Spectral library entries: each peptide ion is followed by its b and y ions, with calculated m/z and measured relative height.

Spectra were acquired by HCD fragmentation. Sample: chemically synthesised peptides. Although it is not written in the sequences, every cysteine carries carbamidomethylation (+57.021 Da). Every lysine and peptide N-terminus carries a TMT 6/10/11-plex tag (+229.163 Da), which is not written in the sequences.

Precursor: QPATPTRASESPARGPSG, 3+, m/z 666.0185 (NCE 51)
163.071 | 4 y(2)
260.124 | 19 y(3)
317.146 | 8 y(4)
358.229 | 100 b(1)
455.282 | 9 b(2)
473.247 | 5 y(5)
526.319 | 21 b(3)
526.806 | 2 b(8)++
544.284 | 4 y(6)
627.366 | 22 b(4)
634.843 | 6 b(10)++
641.337 | 15 y(7)
678.359 | 4 b(11)++
685.345 | 3 y(14)++
728.369 | 20 y(8)
819.913 | 2 y(17)++
857.411 | 5 y(9)
944.443 | 9 y(10)
1015.480 | 12 y(11)

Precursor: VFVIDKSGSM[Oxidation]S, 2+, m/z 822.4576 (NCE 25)
329.239 | 75 b(1)
476.307 | 28 b(2)
575.375 | 39 b(3)
580.876 | 23 b(6)++
624.392 | 15 b(7)++
652.903 | 10 b(8)++
688.460 | 24 b(4)
696.419 | 29 b(9)++
769.936 | 96 b(10)++
803.486 | 100 b(5)
841.429 | 82 y(6)
956.456 | 18 y(7)
1069.540 | 22 y(8)
1168.608 | 9 y(9)
1315.677 | 30 y(10)

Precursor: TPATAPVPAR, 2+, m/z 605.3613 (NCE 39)
175.119 | 47 y(1)
246.156 | 1 y(2)
331.218 | 100 b(1)
343.209 | 20 y(3)
440.256 | 2 y(9)++
499.308 | 5 b(3)
539.330 | 17 y(5)
600.355 | 11 b(4)
610.367 | 9 y(6)
671.393 | 25 b(5)
711.415 | 7 y(7)
768.445 | 4 b(6)
782.452 | 5 y(8)
867.514 | 13 b(7)
879.505 | 71 y(9)
1035.604 | 4 b(9)

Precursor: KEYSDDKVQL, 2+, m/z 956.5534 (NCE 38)
260.160 | 2 y(2)
541.300 | 6 b(5)++
587.428 | 48 b(1)
598.822 | 14 y(8)++
716.471 | 100 b(2)
777.443 | 55 b(7)++
826.977 | 36 b(8)++
831.514 | 37 y(5)
879.534 | 18 b(3)
891.006 | 31 b(9)++
946.541 | 5 y(6)
966.566 | 6 b(4)
1033.573 | 7 y(7)
1081.593 | 45 b(5)
1196.620 | 73 b(6)
1325.679 | 10 y(9)

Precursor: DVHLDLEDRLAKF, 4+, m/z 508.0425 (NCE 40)
166.086 | 8 y(1)
291.166 | 37 b(3)++
345.197 | 77 b(1)
405.221 | 32 b(5)++
432.287 | 29 y(5)++
444.266 | 100 b(2)
461.763 | 3 b(6)++
489.800 | 21 y(6)++
523.344 | 11 y(2)
529.302 | 5 y(11)+++
554.322 | 13 y(7)++
581.324 | 37 b(3)
583.798 | 3 b(8)++
594.381 | 16 y(3)
610.864 | 43 y(8)++
668.377 | 57 y(9)++
707.465 | 10 y(4)
724.919 | 36 y(10)++
809.435 | 3 b(5)